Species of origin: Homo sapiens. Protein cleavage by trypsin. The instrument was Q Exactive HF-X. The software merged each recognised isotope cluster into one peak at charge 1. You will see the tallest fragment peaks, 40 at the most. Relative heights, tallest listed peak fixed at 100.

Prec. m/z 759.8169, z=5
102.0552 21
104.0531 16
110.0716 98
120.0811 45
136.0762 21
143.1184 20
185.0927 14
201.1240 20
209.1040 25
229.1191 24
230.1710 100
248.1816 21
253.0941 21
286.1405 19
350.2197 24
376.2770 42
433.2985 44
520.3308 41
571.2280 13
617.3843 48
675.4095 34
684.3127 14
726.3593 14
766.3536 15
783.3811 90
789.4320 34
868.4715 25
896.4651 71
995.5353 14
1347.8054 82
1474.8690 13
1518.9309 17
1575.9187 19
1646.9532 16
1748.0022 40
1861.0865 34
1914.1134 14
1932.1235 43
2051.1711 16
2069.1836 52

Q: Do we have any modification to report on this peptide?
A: Yes, list a TMT 6/10/11-plex tag on K24 and a TMT 6/10/11-plex tag on K32.

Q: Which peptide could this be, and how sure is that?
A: VIHDNFGIVEGLMTTVHAITATQK[+229.1629]TVDGPSGK[+229.1629] (confident, 99%)

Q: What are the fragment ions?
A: 102.06 is immonium E, 104.05 is immonium M, 110.07 is immonium H, 120.08 is immonium F, 185.09 is int PS, 201.12 is int TV, 209.10 is int HA, 229.12 is int VE, 230.17 is intact tag, 253.09 is int HD, 286.14 is int VEG, 350.22 is b3, 376.28 is y1, 433.30 is y2, 520.33 is y3, 617.38 is y4, 726.36 is b6, 766.35 is b7-NH3, 783.38 is b7, 789.43 is y6, 868.47 is a8, 896.47 is b8, 995.54 is b9, 1474.87 is y10, 1575.92 is y11, 1646.95 is y12, 1748.00 is y13, 1861.09 is y14, 1914.11 is y15-H2O, 1932.12 is y15, 2051.17 is y16-H2O, 2069.18 is y16

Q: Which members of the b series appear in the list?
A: b3, b6, b7, b8 and b9.

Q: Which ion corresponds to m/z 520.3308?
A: Identity of m/z 520.3308: y3 - the last 3 residues (SGK), charge 1+.

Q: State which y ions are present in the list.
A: y1, y2, y3, y4, y6, y10, y11, y12, y13, y14, y15 and y16.